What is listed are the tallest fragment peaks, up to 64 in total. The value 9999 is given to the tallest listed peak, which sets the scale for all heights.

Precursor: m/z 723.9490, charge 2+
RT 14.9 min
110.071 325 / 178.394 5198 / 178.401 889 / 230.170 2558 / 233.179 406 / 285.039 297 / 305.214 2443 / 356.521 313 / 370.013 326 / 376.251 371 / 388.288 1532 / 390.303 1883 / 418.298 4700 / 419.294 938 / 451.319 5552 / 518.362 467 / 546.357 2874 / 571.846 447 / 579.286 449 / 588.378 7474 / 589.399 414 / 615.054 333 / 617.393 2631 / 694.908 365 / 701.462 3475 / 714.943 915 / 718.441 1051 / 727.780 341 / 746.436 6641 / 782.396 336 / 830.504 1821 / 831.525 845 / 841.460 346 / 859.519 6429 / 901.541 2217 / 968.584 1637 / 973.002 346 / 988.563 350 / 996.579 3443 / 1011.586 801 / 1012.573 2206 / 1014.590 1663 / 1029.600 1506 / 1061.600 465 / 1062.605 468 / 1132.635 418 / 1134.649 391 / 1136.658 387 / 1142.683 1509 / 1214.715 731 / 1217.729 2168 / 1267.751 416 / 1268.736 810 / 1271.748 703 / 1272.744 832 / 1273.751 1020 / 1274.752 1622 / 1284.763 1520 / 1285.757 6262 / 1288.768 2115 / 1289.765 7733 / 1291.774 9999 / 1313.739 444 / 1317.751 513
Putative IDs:
1) (tmtpro)-LQAELHK(tmtpro) (99%)
PTMs: a TMTpro tag on the N-terminus and a TMTpro tag on K7
Monoisotopic mass: 1445.8851 Da
Mass error: -1.2 ppm
Matched intensity: 51%
Cleavages seen: 6 of 6
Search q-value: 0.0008
Organism: Saccharomyces cerevisiae
Interpreted peaks:
110.071 325 (Imm-H) / 178.394 5198 (?) / 178.401 889 (?) / 230.170 2558 (?) / 233.179 406 (?) / 285.039 297 (?) / 305.214 2443 (cleaved tag) / 356.521 313 (?) / 370.013 326 (?) / 376.251 371 (?) / 388.288 1532 (?) / 390.303 1883 (a1) / 418.298 4700 (b1) / 419.294 938 (?) / 451.319 5552 (y1) / 518.362 467 (a2) / 546.357 2874 (b2) / 571.846 447 (?) / 579.286 449 (?) / 588.378 7474 (y2) / 589.399 414 (a3) / 615.054 333 (?) / 617.393 2631 (b3) / 694.908 365 (?) / 701.462 3475 (y3) / 714.943 915 (precursor-H2O++) / 718.441 1051 (a4) / 727.780 341 (?) / 746.436 6641 (b4) / 782.396 336 (?) / 830.504 1821 (y4) / 831.525 845 (a5) / 841.460 346 (?) / 859.519 6429 (b5) / 901.541 2217 (y5) / 968.584 1637 (a6) / 973.002 346 (?) / 988.563 350 (?) / 996.579 3443 (b6) / 1011.586 801 (y6-H2O) / 1012.573 2206 (y6-NH3) / 1014.590 1663 (?) / 1029.600 1506 (y6) / 1061.600 465 (?) / 1062.605 468 (?) / 1132.635 418 (?) / 1134.649 391 (?) / 1136.658 387 (?) / 1142.683 1509 (?) / 1214.715 731 (?) / 1217.729 2168 (?) / 1267.751 416 (?) / 1268.736 810 (?) / 1271.748 703 (?) / 1272.744 832 (?) / 1273.751 1020 (?) / 1274.752 1622 (?) / 1284.763 1520 (?) / 1285.757 6262 (?) / 1288.768 2115 (?) / 1289.765 7733 (?) / 1291.774 9999 (?) / 1313.739 444 (?) / 1317.751 513 (?)

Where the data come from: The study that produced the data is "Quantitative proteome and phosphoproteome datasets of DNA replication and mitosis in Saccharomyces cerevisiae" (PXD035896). Taxon: Saccharomyces cerevisiae. Recorded for this sample: strain: W303; material: cells; genotype: wild type; medium: YEPD (yeast extract, peptone, glucose); method: TMT isobaric labelling. The proteins had been digested by trypsin. Dissociation method: HCD.